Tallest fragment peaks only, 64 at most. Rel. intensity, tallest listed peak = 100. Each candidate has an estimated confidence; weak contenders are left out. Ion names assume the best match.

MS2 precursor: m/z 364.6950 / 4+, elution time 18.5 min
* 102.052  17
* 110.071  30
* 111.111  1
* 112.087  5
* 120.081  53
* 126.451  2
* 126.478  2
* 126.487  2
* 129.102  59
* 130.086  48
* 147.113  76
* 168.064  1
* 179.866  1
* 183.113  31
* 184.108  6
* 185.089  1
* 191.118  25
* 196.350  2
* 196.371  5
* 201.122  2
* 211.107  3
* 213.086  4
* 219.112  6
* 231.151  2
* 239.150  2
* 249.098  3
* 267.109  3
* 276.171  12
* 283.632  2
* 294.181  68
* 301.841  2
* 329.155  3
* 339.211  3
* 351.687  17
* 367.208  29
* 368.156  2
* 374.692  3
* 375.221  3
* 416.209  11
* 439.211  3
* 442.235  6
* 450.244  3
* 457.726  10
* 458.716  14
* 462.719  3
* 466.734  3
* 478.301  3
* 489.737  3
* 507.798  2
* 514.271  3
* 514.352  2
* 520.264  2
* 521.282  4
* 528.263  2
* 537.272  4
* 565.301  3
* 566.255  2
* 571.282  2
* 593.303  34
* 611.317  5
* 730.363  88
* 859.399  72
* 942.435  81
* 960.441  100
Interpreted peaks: 147.113 -> y1; 294.181 -> y2; 183.113 -> y3++; 478.301 -> y4; 611.317 -> b5; 374.692 -> b6++; 439.211 -> b7++; 489.737 -> b8++; 129.102 -> y1-H2O; 130.086 -> y1-NH3; 276.171 -> y2-H2O; 211.107 -> b2-H2O; 367.208 -> b3-H2O; 184.108 -> b3-H2O++; 593.303 -> b5-H2O; 730.363 -> b6-H2O; 859.399 -> b7-H2O; 960.441 -> b8-H2O; 537.272 -> b9-H2O++; 201.122 -> a2; 191.118 -> internal AF-CO; 219.112 -> internal AF; 249.098 -> internal EH-H2O; 267.109 -> internal EH; 368.156 -> internal HET; 520.264 -> internal RPEH; 110.071 -> imm. H; 112.087 -> imm. R-NH3; 120.081 -> imm. F
Top candidate: EVRPEHETLAFK, high, 99%
Mods: none
Molecular formula: C65H102N18O20
Monoisotopic mass: 1454.7518 Da
Share of listed intensity explained: 78%
Cleavages seen: 7 of 11
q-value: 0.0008

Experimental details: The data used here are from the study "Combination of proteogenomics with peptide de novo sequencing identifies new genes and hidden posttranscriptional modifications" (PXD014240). The sample was taken from Sordaria macrospora. Experimental condition: strain: R19027 (wild type); genotype: wild type; genome: PRJNA391581; material: mycelium; time: 7 days; medium: BMM liquid medium; method: trypsin digestion, pH 8. Enzymatic digestion was performed using trypsin.